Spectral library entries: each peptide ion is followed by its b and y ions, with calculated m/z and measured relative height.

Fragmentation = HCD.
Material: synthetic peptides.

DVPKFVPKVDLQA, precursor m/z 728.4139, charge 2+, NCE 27
{215.103, 6} "b2"
{218.114, 8} "y2"
{312.155, 2} "b3"
{331.198, 3} "y3"
{440.250, 2} "b4"
{446.225, 1} "y4"
{456.271, 2} "b8^2"
{545.293, 1} "y5"
{563.319, 3} "b10^2"
{572.840, 5} "y10^2"
{587.319, 7} "b5"
{619.861, 1} "b11^2"
{621.366, 100} "y11^2"
{670.900, 9} "y12^2"
{683.890, 7} "b12^2"
{686.387, 15} "b6"
{770.441, 30} "y7"
{869.509, 9} "y8"
{911.535, 2} "b8"
{1010.603, 2} "b9"
{1016.578, 15} "y9"
{1125.630, 3} "b10"
{1144.672, 3} "y10"
{1238.714, 3} "b11"
{1241.725, 3} "y11"

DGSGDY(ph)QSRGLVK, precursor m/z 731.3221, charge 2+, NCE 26
{147.113, 13} "y1"
{246.181, 10} "y2"
{260.088, 2} "b3"
{359.265, 1} "y3"
{416.287, 5} "y4"
{432.136, 3} "b5"
{515.758, 9} "y8^2"
{552.193, 2} "b10^2"
{572.388, 1} "y5"
{573.271, 3} "y9^2"
{601.782, 11} "y10^2"
{608.735, 8} "b11^2"
{645.298, 16} "y11^2"
{658.269, 7} "b12^2"
{659.420, 4} "y6"
{673.809, 100} "y12^2"
{675.166, 1} "b6"
{787.478, 3} "y7"
{803.224, 1} "b7"
{1030.508, 4} "y8"
{1046.358, 3} "b9"
{1103.379, 2} "b10"
{1202.557, 1} "y10"
{1216.463, 10} "b11"
{1315.531, 16} "b12"

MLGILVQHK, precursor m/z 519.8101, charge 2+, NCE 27
{147.113, 3} "y1"
{245.132, 35} "b2"
{284.172, 9} "y2"
{302.153, 27} "b3"
{312.695, 2} "y5^2"
{369.237, 2} "y6^2"
{397.748, 22} "y7^2"
{412.230, 7} "y3"
{415.237, 10} "b4"
{454.290, 24} "y8^2"
{511.299, 24} "y4"
{528.321, 3} "b5"
{624.383, 46} "y5"
{627.390, 1} "b6"
{737.467, 7} "y6"
{794.488, 100} "y7"
{892.507, 2} "b8"
{907.572, 14} "y8"

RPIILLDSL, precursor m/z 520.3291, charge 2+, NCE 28
{132.102, 35} "y1"
{219.134, 67} "y2"
{254.161, 3} "b2"
{297.210, 6} "b5^2"
{334.161, 11} "y3"
{353.752, 9} "b6^2"
{367.245, 8} "b3"
{411.266, 11} "b7^2"
{447.245, 4} "y4"
{454.782, 12} "b8^2"
{480.329, 41} "b4"
{560.329, 3} "y5"
{593.413, 75} "b5"
{706.497, 65} "b6"
{821.524, 100} "b7"
{908.556, 45} "b8"

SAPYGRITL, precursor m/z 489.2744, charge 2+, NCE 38
{132.102, 2} "y1"
{159.076, 8} "b2"
{233.150, 2} "y2"
{410.240, 15} "y7^2"
{502.335, 1} "y4"
{559.356, 51} "y5"
{722.420, 100} "y6"
{819.472, 30} "y7"

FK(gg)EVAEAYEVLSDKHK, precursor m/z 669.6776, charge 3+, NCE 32
{147.113, 22} "y1"
{284.172, 41} "y2"
{364.208, 11} "y6^2"
{390.214, 18} "b2"
{409.706, 7} "b6^2"
{412.267, 27} "y3"
{413.743, 8} "y7^2"
{445.224, 13} "b7^2"
{478.264, 7} "y8^2"
{519.256, 16} "b3"
{526.756, 5} "b8^2"
{527.294, 12} "y4"
{559.796, 8} "y9^2"
{591.277, 9} "b9^2"
{595.314, 7} "y10^2"
{614.326, 74} "y5"
{618.325, 13} "b4"
{640.812, 3} "b10^2"
{659.836, 4} "y11^2"
{689.362, 23} "b5"
{695.354, 13} "y12^2"
{727.410, 83} "y6"
{744.888, 11} "y13^2"
{809.410, 28} "y14^2"
{818.404, 40} "b6"
{826.478, 57} "y7"
{889.441, 100} "b7"
{930.479, 7} "y15^2"
{930.960, 9} "b15^2"
{955.521, 45} "y8"
{1052.505, 17} "b8"
{1118.584, 24} "y9"
{1181.547, 26} "b9"
{1189.621, 15} "y10"
{1280.616, 4} "b10"
{1318.664, 4} "y11"

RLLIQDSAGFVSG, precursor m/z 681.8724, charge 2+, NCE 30
{163.071, 44} "y2"
{262.140, 15} "y3"
{383.277, 7} "b3"
{413.743, 5} "b7^2"
{449.261, 6} "b8^2"
{477.772, 30} "b9^2"
{496.361, 13} "b4"
{551.306, 8} "b10^2"
{600.840, 2} "b11^2"
{624.419, 11} "b5"
{644.356, 9} "b12^2"
{739.446, 14} "b6"
{826.478, 8} "b7"
{897.515, 18} "b8"
{954.537, 100} "b9"
{1101.605, 98} "b10"
{1200.674, 26} "b11"

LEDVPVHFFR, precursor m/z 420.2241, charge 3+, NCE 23
{243.134, 24} "b2"
{303.661, 10} "y4^2"
{322.187, 2} "y2"
{353.195, 1} "y5^2"
{358.161, 4} "b3"
{401.722, 100} "y6^2"
{451.256, 22} "y7^2"
{457.229, 1} "b4"
{469.256, 8} "y3"
{508.769, 61} "y8^2"
{573.291, 55} "y9^2"
{606.315, 12} "y4"
{705.383, 4} "y5"
{802.436, 27} "y6"